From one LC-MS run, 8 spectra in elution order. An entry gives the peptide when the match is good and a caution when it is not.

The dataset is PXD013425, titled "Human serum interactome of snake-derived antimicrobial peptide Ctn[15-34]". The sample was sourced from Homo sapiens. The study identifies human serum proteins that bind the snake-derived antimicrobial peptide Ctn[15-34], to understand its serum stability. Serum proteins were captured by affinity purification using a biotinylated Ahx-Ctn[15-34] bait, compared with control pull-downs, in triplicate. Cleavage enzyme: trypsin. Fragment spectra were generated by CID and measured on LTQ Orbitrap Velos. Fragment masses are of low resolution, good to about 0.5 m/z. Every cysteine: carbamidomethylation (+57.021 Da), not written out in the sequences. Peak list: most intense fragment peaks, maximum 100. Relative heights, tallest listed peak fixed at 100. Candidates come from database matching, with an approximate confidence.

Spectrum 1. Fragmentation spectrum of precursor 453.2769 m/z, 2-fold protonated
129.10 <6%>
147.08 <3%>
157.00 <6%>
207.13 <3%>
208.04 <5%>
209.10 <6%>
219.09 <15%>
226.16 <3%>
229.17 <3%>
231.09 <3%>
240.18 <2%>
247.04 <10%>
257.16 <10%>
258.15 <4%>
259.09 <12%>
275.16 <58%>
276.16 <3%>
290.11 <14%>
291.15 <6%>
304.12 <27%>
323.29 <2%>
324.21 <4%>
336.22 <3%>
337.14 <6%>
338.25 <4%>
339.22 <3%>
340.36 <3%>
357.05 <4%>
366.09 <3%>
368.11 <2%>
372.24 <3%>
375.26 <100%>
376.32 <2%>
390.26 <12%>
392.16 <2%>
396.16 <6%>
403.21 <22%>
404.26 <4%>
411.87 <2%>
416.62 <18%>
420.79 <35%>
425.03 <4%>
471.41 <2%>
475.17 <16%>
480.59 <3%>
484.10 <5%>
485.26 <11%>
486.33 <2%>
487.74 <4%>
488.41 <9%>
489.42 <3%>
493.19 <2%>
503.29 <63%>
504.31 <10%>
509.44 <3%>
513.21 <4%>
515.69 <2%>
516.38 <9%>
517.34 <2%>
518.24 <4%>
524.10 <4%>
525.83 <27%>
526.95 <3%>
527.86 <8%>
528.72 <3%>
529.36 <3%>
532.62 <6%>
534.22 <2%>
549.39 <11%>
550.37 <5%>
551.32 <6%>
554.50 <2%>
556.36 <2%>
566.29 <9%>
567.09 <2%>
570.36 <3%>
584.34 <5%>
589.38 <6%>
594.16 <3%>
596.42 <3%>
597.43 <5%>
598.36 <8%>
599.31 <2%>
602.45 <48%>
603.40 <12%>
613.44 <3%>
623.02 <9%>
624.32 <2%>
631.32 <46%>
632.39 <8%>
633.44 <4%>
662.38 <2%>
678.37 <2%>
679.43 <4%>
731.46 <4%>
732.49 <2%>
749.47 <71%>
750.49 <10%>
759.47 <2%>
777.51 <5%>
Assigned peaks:
ion	m/z
y1	147.08
b2	157.00
y2-H2O	257.16
y2	275.16
b3	304.12
y3-H2O	372.24
y6^2+	375.26
y3	390.26
b4	403.21
b4 13C	404.26
y4-H2O	485.26
y4	503.29
y4 13C	504.31
b5	516.38
b5 13C	517.34
y5	602.45
y5 13C	603.40
b6	631.32
b6 13C	632.39
y6	749.47
y6 13C	750.49
b7	759.47
Rank 1: GVFVLN[Deamidated]KK (very high)
Theoretical neutral mass: 904.5382 Da
Backbone bonds with an ion: 6 of 7
Stretches of unproven order: G1-V2

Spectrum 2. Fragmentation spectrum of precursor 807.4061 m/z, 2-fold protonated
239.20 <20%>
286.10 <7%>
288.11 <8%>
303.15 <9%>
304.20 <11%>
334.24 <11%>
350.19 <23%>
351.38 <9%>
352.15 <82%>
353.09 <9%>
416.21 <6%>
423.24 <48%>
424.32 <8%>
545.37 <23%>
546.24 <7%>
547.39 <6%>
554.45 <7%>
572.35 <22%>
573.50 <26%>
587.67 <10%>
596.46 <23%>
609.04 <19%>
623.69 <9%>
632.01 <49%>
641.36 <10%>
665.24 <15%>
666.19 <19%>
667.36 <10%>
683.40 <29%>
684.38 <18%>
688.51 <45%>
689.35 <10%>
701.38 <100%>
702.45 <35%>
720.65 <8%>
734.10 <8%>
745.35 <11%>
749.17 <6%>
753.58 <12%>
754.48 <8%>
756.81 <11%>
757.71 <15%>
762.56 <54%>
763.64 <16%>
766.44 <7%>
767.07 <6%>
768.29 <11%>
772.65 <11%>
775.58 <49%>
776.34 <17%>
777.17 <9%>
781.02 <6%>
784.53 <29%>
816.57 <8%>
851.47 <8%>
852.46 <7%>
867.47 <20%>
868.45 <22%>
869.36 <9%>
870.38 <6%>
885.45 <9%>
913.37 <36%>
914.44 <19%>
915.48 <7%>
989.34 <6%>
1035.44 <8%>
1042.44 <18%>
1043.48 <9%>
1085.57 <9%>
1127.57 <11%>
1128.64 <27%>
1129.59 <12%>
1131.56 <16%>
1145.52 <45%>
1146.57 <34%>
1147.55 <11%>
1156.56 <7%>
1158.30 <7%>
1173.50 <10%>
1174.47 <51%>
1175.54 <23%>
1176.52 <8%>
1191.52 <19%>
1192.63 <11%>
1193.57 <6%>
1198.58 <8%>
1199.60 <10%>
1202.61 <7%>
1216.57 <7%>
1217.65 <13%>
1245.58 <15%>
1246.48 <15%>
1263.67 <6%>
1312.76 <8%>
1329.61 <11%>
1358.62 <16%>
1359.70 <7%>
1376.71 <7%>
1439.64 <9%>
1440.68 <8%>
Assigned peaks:
ion	m/z
b2	239.20
y2-NH3	286.10
y2	303.15
b3-H2O	334.24
b3	352.15
b3 13C	353.09
b4	423.24
b4 13C	424.32
y4-H2O	554.45
y4	572.35
y9^2+	596.46
y10^2+	632.01
b6-H2O	665.24
b6 or y5-H2O	683.40
y11^2+	688.51
y5	701.38
y5 13C	702.45
a8	885.45
b8	913.37
b9	1042.44
b9 13C	1043.48
a10	1127.57
y9	1191.52
y9 13C	1192.63
y10-NH3	1245.58
y10-NH3 13C	1246.48
y11-NH3	1358.62
y11-NH3 13C	1359.70
b12	1439.64
b12 13C	1440.68
Rank 1: THLAPYS[Formyl]DELRQR (high)
Theoretical neutral mass: 1612.7958 Da
Backbone bonds with an ion: 7 of 12
Source protein: Apolipoprotein A-I (APOA1, P02647)
Stretches of unproven order: T1-H2, P5-D8, L10-R11

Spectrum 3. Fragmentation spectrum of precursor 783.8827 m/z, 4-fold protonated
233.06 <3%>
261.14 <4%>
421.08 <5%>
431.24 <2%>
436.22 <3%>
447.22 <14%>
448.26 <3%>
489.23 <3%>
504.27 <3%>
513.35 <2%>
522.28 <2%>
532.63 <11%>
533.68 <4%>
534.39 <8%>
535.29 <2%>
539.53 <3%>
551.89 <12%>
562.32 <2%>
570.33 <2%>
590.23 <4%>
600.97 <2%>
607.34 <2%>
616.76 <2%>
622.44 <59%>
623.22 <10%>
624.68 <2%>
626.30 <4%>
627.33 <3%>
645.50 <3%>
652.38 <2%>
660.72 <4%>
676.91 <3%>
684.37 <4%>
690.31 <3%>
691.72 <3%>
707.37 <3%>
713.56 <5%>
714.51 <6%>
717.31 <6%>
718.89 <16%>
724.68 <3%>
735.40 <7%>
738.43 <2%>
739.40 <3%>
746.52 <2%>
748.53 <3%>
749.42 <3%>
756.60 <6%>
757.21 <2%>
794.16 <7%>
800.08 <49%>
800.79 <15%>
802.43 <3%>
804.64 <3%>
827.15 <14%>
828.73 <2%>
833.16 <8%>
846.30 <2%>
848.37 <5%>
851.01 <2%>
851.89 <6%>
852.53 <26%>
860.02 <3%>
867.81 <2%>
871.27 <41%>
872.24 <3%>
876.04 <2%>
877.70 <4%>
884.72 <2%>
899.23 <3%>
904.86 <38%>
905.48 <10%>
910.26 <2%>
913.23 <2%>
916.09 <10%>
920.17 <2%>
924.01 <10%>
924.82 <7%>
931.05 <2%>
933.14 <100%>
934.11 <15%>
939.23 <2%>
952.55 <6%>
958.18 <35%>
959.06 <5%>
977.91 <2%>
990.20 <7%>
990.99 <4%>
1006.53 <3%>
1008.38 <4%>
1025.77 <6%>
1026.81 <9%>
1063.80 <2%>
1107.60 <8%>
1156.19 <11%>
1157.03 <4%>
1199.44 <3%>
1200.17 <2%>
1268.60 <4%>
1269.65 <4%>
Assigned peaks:
ion	m/z
b2	261.14
b3	421.08
b4-H2O	504.27
y10^2+	532.63
y15^3+	551.89
y17^3+	622.44
y5	652.38
b7	735.40
y22^3+	800.08
y15^2+	827.15
y23^3+	833.16
y24^3+	852.53
b16^2+ or y25^3+	871.27
y26^3+	904.86
y17-H2O^2+	924.01
y17^2+	933.14
y27^3+	958.18
y21^2+	1156.19
b12	1268.60
Rank 1: FLCTGGVSPYADPN[Deamidated]TCRGDSGGPLIVHKR (moderate)

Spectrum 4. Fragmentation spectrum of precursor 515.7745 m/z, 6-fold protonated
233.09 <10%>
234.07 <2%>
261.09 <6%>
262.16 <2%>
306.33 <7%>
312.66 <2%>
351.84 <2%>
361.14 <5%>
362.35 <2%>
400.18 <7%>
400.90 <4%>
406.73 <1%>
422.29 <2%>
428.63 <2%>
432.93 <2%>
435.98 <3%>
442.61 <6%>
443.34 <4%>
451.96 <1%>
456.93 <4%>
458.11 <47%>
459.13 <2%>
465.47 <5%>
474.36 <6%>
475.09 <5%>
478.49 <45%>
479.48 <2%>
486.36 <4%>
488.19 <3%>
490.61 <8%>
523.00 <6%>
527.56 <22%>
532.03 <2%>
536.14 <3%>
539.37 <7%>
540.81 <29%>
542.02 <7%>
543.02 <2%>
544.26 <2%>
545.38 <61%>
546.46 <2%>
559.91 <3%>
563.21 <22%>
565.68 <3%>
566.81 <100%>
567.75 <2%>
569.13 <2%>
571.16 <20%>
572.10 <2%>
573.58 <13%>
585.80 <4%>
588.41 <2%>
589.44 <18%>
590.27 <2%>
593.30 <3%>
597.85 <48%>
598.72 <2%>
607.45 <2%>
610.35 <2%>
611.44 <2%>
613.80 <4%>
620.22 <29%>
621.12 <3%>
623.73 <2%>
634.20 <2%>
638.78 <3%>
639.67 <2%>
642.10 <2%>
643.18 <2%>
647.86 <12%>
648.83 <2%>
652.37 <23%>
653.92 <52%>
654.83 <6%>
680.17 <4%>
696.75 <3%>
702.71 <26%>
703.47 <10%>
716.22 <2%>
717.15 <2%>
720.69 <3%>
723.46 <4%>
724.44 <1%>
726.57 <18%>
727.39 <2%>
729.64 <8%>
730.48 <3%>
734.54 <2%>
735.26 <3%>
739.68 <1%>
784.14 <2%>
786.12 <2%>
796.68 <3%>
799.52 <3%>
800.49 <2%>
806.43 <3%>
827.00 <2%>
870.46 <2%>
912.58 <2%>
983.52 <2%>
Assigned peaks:
ion	m/z
a2	233.09
b2	261.09
y3	361.14
y10^2+	540.81
a5	545.38
y15^3+	571.16
b15^3+ or b5	573.58
y5	611.44
y16^3+	620.22
y17-H2O^3+	647.86
y17^3+	653.92
y18^3+ or b6	702.71
y19^3+	726.57
b7	799.52
b7 13C	800.49
Rank 1: FLLKAEPLAFTFSHDYKGSTSHHLVSR picked at isotope +1 (very high)
Theoretical neutral mass: 3087.5930 Da
Backbone bonds with an ion: 9 of 26
Source protein: Apolipoprotein B-100 (APOB, P04114)
Stretches of unproven order: F1-L2, L3-P7, A9-F10, S13-K17, G18-H22, H23-L24, V25-R27

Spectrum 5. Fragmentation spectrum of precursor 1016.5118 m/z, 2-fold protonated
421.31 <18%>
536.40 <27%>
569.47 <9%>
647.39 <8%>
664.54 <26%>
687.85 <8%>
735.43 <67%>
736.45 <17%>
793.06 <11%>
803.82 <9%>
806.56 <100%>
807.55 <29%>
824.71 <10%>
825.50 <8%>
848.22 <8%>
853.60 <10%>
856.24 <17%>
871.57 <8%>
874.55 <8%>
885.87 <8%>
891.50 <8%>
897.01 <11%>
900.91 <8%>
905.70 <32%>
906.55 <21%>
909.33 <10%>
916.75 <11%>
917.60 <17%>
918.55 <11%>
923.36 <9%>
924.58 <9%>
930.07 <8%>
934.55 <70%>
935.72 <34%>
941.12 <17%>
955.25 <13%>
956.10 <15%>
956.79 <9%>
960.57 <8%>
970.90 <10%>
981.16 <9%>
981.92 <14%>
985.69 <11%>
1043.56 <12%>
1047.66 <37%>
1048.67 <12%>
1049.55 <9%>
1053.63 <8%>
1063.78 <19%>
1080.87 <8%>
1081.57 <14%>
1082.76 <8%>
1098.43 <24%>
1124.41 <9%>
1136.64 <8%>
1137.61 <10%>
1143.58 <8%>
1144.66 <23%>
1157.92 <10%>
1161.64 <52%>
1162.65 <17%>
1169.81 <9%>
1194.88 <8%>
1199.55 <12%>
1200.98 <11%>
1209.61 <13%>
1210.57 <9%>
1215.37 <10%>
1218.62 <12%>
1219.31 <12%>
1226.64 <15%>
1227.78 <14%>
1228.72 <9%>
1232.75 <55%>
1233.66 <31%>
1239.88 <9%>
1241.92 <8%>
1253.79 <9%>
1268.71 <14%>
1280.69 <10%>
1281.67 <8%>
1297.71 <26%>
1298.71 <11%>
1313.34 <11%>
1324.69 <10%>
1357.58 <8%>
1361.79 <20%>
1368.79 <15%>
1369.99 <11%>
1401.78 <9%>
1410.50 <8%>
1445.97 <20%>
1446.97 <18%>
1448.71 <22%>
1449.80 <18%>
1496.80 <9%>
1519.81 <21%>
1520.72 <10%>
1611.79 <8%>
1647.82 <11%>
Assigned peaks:
ion	m/z
y3	421.31
y4	536.40
y5-NH3	647.39
y5	664.54
y6	735.43
y6 13C	736.45
y7	806.56
y7 13C	807.55
y15^2+	824.71
b9	871.57
y8	934.55
y8 13C	935.72
y9	1047.66
y9 13C	1048.67
b11-NH3	1081.57
b11-NH3 13C	1082.76
y10-H2O	1143.58
y10-NH3	1144.66
y10	1161.64
y10 13C	1162.65
b12-NH3	1209.61
b12-NH3 13C	1210.57
b12	1226.64
b12 13C	1227.78
y11	1232.75
y11 13C	1233.66
b13-NH3	1280.69
b13-NH3 13C	1281.67
b13	1297.71
b13 13C	1298.71
y12	1361.79
b14	1368.79
y13	1448.71
y13 13C	1449.80
b15	1496.80
y14	1519.81
y14 13C	1520.72
b16	1611.79
y15	1647.82
Rank 1: GS[Formyl]LVQASEANLQAAQDFVR (moderate); else [Formyl]-GSLVQASEANLQAAQDFVR (very low)
The peaks do not settle the modification site.
Source protein: Inter-alpha-trypsin inhibitor heavy chain H1 (ITIH1, P19827)

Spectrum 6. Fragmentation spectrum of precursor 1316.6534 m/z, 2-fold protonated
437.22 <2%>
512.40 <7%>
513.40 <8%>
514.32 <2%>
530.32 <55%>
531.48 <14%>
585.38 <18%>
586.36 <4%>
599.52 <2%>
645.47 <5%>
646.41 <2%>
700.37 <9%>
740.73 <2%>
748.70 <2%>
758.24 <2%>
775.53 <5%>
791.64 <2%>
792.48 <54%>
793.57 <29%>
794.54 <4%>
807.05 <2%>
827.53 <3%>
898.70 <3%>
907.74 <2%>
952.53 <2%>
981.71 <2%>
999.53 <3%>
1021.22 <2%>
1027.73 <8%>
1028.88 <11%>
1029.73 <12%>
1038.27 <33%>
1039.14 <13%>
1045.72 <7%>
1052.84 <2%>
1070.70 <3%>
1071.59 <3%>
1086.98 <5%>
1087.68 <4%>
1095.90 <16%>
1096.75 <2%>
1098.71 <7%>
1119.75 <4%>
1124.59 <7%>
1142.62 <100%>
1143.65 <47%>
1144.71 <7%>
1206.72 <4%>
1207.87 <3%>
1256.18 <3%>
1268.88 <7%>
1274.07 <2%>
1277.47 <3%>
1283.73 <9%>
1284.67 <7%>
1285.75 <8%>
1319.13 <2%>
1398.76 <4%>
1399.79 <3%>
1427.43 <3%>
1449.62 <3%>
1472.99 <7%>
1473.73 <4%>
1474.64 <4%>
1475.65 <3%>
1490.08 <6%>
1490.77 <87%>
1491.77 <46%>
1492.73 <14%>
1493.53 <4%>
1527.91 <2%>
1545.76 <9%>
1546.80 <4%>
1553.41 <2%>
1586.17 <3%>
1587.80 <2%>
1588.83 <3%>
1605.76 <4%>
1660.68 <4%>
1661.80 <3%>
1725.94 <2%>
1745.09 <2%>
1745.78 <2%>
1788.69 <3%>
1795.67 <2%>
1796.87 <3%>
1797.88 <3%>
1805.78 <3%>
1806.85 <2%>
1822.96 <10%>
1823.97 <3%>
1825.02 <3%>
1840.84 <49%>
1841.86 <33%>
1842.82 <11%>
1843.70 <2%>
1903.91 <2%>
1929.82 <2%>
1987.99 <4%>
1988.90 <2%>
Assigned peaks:
ion	m/z
y4-H2O	512.40
y4-NH3	513.40
y4-NH3 13C	514.32
y4	530.32
y4 13C	531.48
y5	645.47
y5 13C	646.41
y6	792.48
y6 13C	793.57
b7	827.53
y16^2+	981.71
a9	999.53
b9	1027.73
y17^2+	1038.27
y18^2+	1095.90
y9	1119.75
b10-H2O	1124.59
b10	1142.62
b10 13C	1143.65
y10	1206.72
y10 13C	1207.87
a12	1398.76
y12-NH3	1473.73
y12-NH3 13C	1474.64
y12	1490.77
y12 13C	1491.77
y13-H2O	1587.80
y13-NH3	1588.83
y13	1605.76
b15	1725.94
b16-H2O	1822.96
b16	1840.84
b16 13C	1841.86
b17	1987.99
b17 13C	1988.90
Rank 1: TILDDLRAEDHFSVIDFN[Deamidated]QNIR (moderate); else TILDDLRAEDHFSVIDFNQ[Deamidated]NIR (very low); else TILDDLRAEDHFSVIDFNQN[Deamidated]IR (very low)
The peaks do not settle the modification site.
Source protein: Inter-alpha-trypsin inhibitor heavy chain H2 (ITIH2, P19823)

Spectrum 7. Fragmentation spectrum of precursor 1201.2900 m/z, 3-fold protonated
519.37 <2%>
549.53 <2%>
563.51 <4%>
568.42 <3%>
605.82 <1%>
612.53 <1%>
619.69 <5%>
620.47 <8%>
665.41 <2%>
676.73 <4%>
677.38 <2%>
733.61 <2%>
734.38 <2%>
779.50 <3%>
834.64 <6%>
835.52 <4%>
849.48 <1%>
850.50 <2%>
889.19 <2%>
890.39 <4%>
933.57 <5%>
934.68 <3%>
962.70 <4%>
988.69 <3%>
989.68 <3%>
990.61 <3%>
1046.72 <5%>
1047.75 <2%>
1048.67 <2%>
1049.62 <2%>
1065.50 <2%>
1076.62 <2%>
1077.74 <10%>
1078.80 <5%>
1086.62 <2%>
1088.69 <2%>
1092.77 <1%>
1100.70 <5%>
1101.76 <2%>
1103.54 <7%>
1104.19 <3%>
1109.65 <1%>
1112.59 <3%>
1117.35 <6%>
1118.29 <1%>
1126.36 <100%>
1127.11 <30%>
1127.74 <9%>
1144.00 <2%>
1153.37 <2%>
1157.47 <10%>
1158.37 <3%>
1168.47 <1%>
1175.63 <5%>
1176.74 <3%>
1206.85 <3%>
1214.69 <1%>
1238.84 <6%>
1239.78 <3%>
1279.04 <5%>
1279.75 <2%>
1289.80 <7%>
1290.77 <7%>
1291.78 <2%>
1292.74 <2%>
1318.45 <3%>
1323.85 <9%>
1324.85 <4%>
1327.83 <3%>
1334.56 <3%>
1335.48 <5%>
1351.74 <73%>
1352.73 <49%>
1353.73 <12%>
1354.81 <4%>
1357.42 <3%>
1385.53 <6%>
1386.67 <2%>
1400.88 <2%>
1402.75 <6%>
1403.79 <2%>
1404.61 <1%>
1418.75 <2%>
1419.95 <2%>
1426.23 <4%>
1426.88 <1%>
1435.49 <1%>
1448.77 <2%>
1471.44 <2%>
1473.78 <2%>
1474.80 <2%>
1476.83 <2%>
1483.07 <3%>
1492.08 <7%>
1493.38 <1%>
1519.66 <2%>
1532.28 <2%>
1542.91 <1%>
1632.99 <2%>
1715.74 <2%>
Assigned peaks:
ion	m/z
y5	620.47
y7	834.64
y8	933.57
y8 13C	934.68
b9	988.69
y9	1046.72
y9 13C	1047.75
y19^2+	1077.74
b20^2+	1100.70
y20^2+	1126.36
b21^2+	1157.47
y10	1175.63
y10 13C	1176.74
b11	1238.84
b11 13C	1239.78
y11	1289.80
y11 13C	1290.77
a12	1323.85
b24^2+	1335.48
b12	1351.74
b12 13C	1352.73
y24^2+	1357.42
y12	1402.75
y12 13C	1403.79
b13	1448.77
y13	1473.78
y13 13C	1474.80
b27^2+	1492.08
Rank 1: SGNTFRPEVHLLPPPS[Formyl]EELALNELVTLTCLAR (moderate)

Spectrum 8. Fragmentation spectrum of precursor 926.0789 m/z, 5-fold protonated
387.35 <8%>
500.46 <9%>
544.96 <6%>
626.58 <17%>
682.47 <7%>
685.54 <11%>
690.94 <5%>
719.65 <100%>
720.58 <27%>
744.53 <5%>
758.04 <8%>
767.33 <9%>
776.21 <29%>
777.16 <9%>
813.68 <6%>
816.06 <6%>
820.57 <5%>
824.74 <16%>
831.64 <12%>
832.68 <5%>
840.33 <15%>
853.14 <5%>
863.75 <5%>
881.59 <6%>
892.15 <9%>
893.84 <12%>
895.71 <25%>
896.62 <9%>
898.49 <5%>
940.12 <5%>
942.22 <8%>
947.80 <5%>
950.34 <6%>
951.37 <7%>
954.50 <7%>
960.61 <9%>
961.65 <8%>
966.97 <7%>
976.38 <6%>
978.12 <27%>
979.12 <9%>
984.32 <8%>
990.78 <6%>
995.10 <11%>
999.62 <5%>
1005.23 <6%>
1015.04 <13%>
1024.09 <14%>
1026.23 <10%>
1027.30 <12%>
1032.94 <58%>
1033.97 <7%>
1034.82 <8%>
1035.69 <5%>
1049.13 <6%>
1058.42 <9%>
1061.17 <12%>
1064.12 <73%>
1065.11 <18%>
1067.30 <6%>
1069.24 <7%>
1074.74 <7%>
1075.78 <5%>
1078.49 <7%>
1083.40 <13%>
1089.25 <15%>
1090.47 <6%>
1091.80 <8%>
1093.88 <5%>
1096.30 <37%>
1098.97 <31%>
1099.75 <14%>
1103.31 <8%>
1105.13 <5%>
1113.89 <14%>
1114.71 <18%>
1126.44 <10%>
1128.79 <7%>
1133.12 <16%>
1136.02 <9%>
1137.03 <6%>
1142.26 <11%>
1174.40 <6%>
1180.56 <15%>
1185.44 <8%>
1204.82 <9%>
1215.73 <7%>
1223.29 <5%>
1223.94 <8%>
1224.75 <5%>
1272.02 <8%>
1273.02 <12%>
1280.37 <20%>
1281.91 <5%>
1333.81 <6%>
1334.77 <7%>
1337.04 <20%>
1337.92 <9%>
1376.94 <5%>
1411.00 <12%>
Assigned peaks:
ion	m/z
y3	387.35
y4	500.46
y10^2+	626.58
y6	685.54
y12^2+	719.65
y13^2+	776.21
y7	813.68
y20^3+	824.74
y8	960.61
b8	976.38
y17^2+	1034.82
b26^3+	1064.12
y27^3+ or y18^2+	1098.97
b29^3+	1180.56
b10	1204.82
b20^2+	1215.73
b21^2+	1280.37
b11	1333.81
b22^2+	1337.04
Rank 1: VFDEFKPLVEEPQN[Deamidated]LIKQNCELFEQLGEYKFQNALLVR (low); else VFDEFKPLVEEPQ[Deamidated]NLIKQNCELFEQLGEYKFQNALLVR (very low); else VFDEFKPLVEEPQNLIKQ[Deamidated]NCELFEQLGEYKFQNALLVR (very low); else VFDEFKPLVEEPQNLIKQN[Deamidated]CELFEQLGEYKFQNALLVR (very low)
The peaks do not settle the modification site.
Source protein: Albumin (ALB, P02768)